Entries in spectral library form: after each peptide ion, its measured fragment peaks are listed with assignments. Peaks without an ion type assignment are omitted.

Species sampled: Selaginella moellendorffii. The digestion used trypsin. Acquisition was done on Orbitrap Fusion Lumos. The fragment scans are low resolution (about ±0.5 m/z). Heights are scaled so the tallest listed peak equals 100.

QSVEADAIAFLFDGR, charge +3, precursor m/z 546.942
[347.30,11] y3+
[407.79,14] b8++
[413.39,18] y7++
[443.46,40] b9++
[494.32,100] y4+
[495.27,29] y4+ 13C
[517.14,73] b10++
[541.14,8] precursor-H2O+++
[573.28,97] b11++
[607.51,32] y5+
[608.60,14] y5+ 13C
[647.13,21] b12++
[701.55,7] b7+
[754.59,32] y6+
[755.72,15] y6+ 13C
[796.57,7] b8-H2O+
[814.60,10] b8+
[825.63,13] y7+
[826.60,8] y7+ 13C
[885.71,28] b9+
[886.62,11] b9+ 13C
[1032.70,21] b10+
[1033.71,8] b10+ 13C
Match probability: 99%

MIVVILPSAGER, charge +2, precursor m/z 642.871
[344.28,11] b3+ or y3-NH3+
[443.40,20] b4+
[519.40,6] y5+
[521.07,8] y10++
[528.46,6] a5+
[556.53,43] b5+
[557.49,10] b5+ 13C
[616.46,100] y6+
[617.45,25] y6+ 13C
[634.19,32] precursor-H2O++
[669.63,48] b6+
[670.64,16] b6+ 13C
[729.56,50] y7+
[730.52,18] y7+ 13C
[842.69,44] y8+
[843.72,16] y8+ 13C
[941.74,26] y9+
[942.79,10] y9+ 13C
[1040.80,17] y10+
[1041.85,9] y10+ 13C
Match probability: 99%

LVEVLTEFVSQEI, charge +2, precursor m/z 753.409
[261.20,4] y2+
[441.38,9] b4+
[459.34,4] y4-NH3+
[476.36,32] y4+
[477.40,4] y4+ 13C
[554.51,23] b5+
[555.54,5] b5+ 13C
[575.45,17] y5+
[637.64,8] b6-H2O+
[655.59,22] b6+
[656.64,5] b6+ 13C
[722.54,81] y6+
[723.52,20] y6+ 13C
[766.60,22] b7-H2O+
[784.66,42] b7+
[785.68,9] b7+ 13C
[851.62,28] y7+
[852.63,9] y7+ 13C
[913.71,7] b8-H2O+
[931.75,30] b8+
[932.69,9] b8+ 13C
[934.79,7] y8-H2O+
[952.68,41] y8+
[953.67,15] y8+ 13C
[1012.82,17] b9-H2O+
[1013.85,6] b9-H2O+ 13C
[1030.81,100] b9+
[1031.78,38] b9+ 13C
[1065.75,19] y9+
[1066.70,8] y9+ 13C
[1099.85,4] b10-H2O+
[1117.85,10] b10+
[1118.85,4] b10+ 13C
[1164.87,7] y10+
[1227.89,10] b11-H2O+
[1245.88,18] b11+
[1246.93,7] b11+ 13C
[1374.98,13] b12+
[1376.01,7] b12+ 13C
Match probability: 99%